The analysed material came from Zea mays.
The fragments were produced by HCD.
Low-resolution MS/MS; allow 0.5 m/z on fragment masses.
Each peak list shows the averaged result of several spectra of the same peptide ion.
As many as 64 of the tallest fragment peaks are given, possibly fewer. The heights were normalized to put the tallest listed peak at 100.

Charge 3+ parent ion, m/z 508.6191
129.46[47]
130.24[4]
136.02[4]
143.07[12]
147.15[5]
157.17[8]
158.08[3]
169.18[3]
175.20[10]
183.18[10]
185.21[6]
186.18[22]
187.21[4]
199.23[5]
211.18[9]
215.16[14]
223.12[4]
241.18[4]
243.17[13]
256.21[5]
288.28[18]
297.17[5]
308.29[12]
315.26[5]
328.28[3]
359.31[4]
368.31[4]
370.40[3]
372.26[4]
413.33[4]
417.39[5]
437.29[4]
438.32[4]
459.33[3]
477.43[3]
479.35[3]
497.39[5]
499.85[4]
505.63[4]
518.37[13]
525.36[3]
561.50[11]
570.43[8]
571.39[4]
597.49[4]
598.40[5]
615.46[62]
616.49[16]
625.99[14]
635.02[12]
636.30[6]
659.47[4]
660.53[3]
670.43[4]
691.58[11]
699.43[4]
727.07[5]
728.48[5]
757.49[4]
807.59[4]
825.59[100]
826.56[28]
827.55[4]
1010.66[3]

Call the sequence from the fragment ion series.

Precursor m/z 508.6191, charge 3+, neutral mass 1522.835 Da.

y ladder from the C-terminus, baseline water + proton = 19.018:
y1 175.20: +156.18 = R
y2 288.28: +113.08 = L/I
y3 417.39: +129.11 = E
y4 518.37: +100.98 = T
y5 615.46: +97.09 = P
y6 728.48: +113.02 = L/I
y7 825.59: +97.11 = P
y9 1010.66: +185.07 = maybe A + N, or G + K/Q; order not shown
Gap between the last y ion and the whole peptide (MH+): 513.18 = an open gap

b ladder, read from the N-terminal end, beginning with a proton (1.007):
b2 143.07: +142.06 = a gap consistent with A + A
b3 256.21: +113.14 = L/I
b ion 699.43: +443.22 = an open gap

Between the cleavages of b 256.21 and y 1010.66, by the precursor mass: 257.98 = a gap consistent with E + E

Together the steps give [gap 142.06]L[gap 257.98][gap 185.07]PLPTELR, with each open stretch written as its mass. L = Leu or Ile.

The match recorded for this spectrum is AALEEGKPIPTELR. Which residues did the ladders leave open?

142.06 Da is AA, whose residues add up to 142.074.
257.98 Da is EE, whose residues add up to 258.085.
185.07 Da is GK, whose residues add up to 185.116.
The peptide's calculated mass is 1522.836 Da.

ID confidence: secure
Assigned peaks:
mz,ion
175.20,y1
288.28,y2
417.39,y3
518.37,y4
615.46,y5
308.29,y5^2
728.48,y6
825.59,y7
413.33,y7^2
477.43,y8^2
1010.66,y9
570.43,y10^2
635.02,y11^2
691.58,y12^2
727.07,y13^2
143.07,b2
256.21,b3
699.43,b7
157.17,y1-H2O
597.49,y5-H2O
598.40,y5-NH3
561.50,y10-H2O^2
625.99,y11-H2O^2
616.49,y5 M+1
826.56,y7 M+1